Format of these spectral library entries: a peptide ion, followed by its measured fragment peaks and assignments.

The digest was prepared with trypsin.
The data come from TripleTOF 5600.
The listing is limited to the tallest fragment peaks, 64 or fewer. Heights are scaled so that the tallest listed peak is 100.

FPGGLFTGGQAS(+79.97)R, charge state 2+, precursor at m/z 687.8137
  [120.08, 4]
  [130.06, 3]
  [136.06, 3]
  [157.11, 3] (y(1)-H2O+)
  [159.07, 3]
  [175.12, 4] (y(1)+)
  [184.11, 4]
  [199.12, 3]
  [212.10, 13] (int(PGG))
  [217.13, 9] (a(2)+)
  [245.13, 12] (b(2)+)
  [261.13, 8]
  [297.19, 13]
  [322.14, 5]
  [323.16, 4]
  [325.19, 9] (int(PGGL))
  [331.18, 4] (a(4)+)
  [345.17, 5]
  [359.17, 5] (b(4)+)
  [435.24, 4]
  [444.27, 9]
  [445.25, 5]
  [472.25, 14] (b(5)+)
  [500.27, 8] (y(5)-H3PO4+)
  [501.26, 7]
  [528.29, 5]
  [557.28, 25] (y(6)-H3PO4+)
  [565.29, 30] (y(12)-H3PO4++)
  [573.30, 7]
  [658.32, 37] (y(7)-H3PO4+)
  [659.31, 9]
  [729.41, 7]
  [787.40, 5]
  [805.40, 49] (y(8)-H3PO4+)
  [806.38, 9]
  [826.44, 7]
  [827.46, 22]
  [861.43, 4]
  [903.39, 5] (y(8)+)
  [918.48, 7] (y(9)-H3PO4+)
  [920.39, 4]
  [962.46, 4] (b(10)+)
  [975.50, 19] (y(10)-H3PO4+)
  [994.50, 4]
  [1032.52, 42] (y(11)-H3PO4+)
  [1033.50, 12] (b(11)+)
  [1033.56, 5]
  [1043.53, 3]
  [1102.53, 3] (b(12)-H3PO4+)
  [1128.50, 3]
  [1129.59, 4] (y(12)-H3PO4+)
  [1130.51, 7] (y(11)+)
  [1276.64, 80]
  [1374.62, 100] (prec+)
  [1374.78, 9]
  [1432.59, 1]
  [1453.32, 1]
  [1519.55, 1]
  [1728.06, 1]
  [1884.06, 1]
  [1896.68, 1]
Est. probability: 0.99

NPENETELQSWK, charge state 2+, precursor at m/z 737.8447
  [120.08, 47]
  [147.11, 19]
  [195.08, 14] (b(2)-NH3+)
  [212.11, 21]
  [226.08, 13]
  [262.15, 31]
  [306.11, 33]
  [307.09, 13]
  [324.12, 34] (b(3)-NH3+)
  [332.13, 31]
  [333.19, 21] (y(2)+)
  [341.15, 32] (b(3)+)
  [350.13, 42]
  [420.22, 47] (y(3)+)
  [429.17, 31]
  [439.15, 13]
  [449.20, 27]
  [455.20, 16]
  [470.18, 16]
  [471.29, 34]
  [474.19, 14]
  [500.21, 20]
  [518.23, 15]
  [545.30, 14]
  [548.28, 33] (y(4)+)
  [567.21, 24] (b(5)-NH3+)
  [568.19, 14]
  [584.23, 16] (b(5)+)
  [617.31, 15]
  [637.29, 31]
  [642.36, 100]
  [661.36, 36] (y(5)+)
  [667.27, 18] (b(6)-H2O+)
  [680.82, 46] (y(11)++)
  [689.31, 28]
  [711.39, 18]
  [711.82, 14]
  [720.28, 22]
  [728.84, 32] (prec-H2O++)
  [729.16, 19]
  [729.33, 42] (prec-NH3++)
  [772.41, 18] (y(6)-H2O+)
  [773.40, 13] (y(6)-NH3+)
  [790.41, 37] (y(6)+)
  [809.34, 33]
  [858.42, 52]
  [865.45, 42]
  [891.46, 46] (y(7)+)
  [904.41, 27]
  [929.45, 26]
  [956.41, 15]
  [957.50, 15]
  [963.43, 26]
  [970.43, 14]
  [1004.45, 14]
  [1017.54, 16]
  [1020.50, 53] (y(8)+)
  [1027.42, 78]
  [1028.52, 42]
  [1117.53, 11] (y(9)-NH3+)
  [1126.50, 12]
  [1134.56, 78] (y(9)+)
  [1135.54, 28]
  [1263.59, 29] (y(10)+)
Est. probability: 0.99

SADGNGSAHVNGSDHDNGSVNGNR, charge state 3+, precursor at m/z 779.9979
  [110.07, 3] (immonium H)
  [131.08, 6] (a(2)+)
  [159.08, 5] (b(2)+)
  [196.96, 3]
  [209.10, 2]
  [209.14, 3]
  [211.07, 2]
  [225.09, 3]
  [249.87, 4]
  [259.87, 3]
  [274.10, 3] (b(3)+)
  [281.09, 3]
  [339.90, 4]
  [340.01, 4]
  [346.18, 4] (y(3)+)
  [347.85, 9]
  [355.86, 5]
  [357.85, 8]
  [416.87, 6]
  [421.91, 5]
  [437.98, 5]
  [445.82, 5]
  [455.98, 5]
  [460.22, 6] (y(4)+)
  [484.18, 3] (b(6)-H2O+)
  [519.88, 5]
  [535.24, 5] (y(10)++)
  [559.29, 6] (y(5)+)
  [618.05, 3]
  [625.24, 4]
  [646.33, 5] (y(6)+)
  [682.04, 4]
  [682.16, 4]
  [682.27, 7]
  [703.34, 11] (y(7)+)
  [771.34, 5] (y(15)++)
  [774.33, 13] (prec-NH3+++)
  [774.65, 9]
  [817.39, 19] (y(8)+)
  [839.86, 4] (y(16)++)
  [840.38, 4]
  [866.86, 3] (y(17)-NH3++)
  [868.40, 2] (a(10)+)
  [875.39, 4] (y(17)++)
  [896.39, 3] (b(10)+)
  [915.39, 4] (y(9)-NH3+)
  [918.90, 3] (y(18)++)
  [932.42, 13] (y(9)+)
  [1010.43, 3] (b(11)+)
  [1069.48, 6] (y(10)+)
  [1081.95, 3] (y(22)-NH3++)
  [1090.48, 3]
  [1090.96, 4]
  [1269.51, 4] (b(14)+)
  [1271.51, 3]
  [1312.51, 2]
  [1328.56, 4] (y(13)+)
  [1425.57, 3] (y(14)-NH3+)
  [1442.60, 8] (y(14)+)
  [1542.69, 3]
  [1893.82, 6] (y(19)+)
  [2007.87, 4] (y(20)+)
  [2064.88, 10] (y(21)+)
  [2337.98, 100] (prec+)
Est. probability: 0.99